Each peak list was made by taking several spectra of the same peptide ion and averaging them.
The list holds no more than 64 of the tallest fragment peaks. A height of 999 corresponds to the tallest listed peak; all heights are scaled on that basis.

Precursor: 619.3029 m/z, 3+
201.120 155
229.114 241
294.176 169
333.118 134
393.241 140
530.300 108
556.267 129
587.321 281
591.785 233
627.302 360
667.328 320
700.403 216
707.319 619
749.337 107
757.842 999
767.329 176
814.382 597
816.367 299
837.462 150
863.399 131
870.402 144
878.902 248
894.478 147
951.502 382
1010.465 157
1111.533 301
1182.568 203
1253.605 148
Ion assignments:
  201.120 a2
  229.114 b2
  294.176 y2
  333.118 internal TC[Carbamidomethyl]A
  393.241 y3
  530.300 y4
  556.267 y10²⁺
  587.321 y5
  591.785 y11²⁺
  627.302 y12²⁺
  700.403 y6
  707.319 y13²⁺
  749.337 y14-NH3²⁺
  757.842 y14²⁺
  814.382 y15²⁺
  837.462 y7
  878.902 y16²⁺
  894.478 y8
  951.502 y9
  1111.533 y10
  1182.568 y11
  1253.605 y12
Best match: VEITC[Carbamidomethyl]AAC[Carbamidomethyl]GGHLGHVFK (99%)
Modified residues: carbamidomethylation on C5 and carbamidomethylation on C8 | Chemical formula: C80H126N24O23S2 | Bond coverage: 15 of 16

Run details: The sample was prepared from Zea mays. The spectra were recorded with CID fragmentation.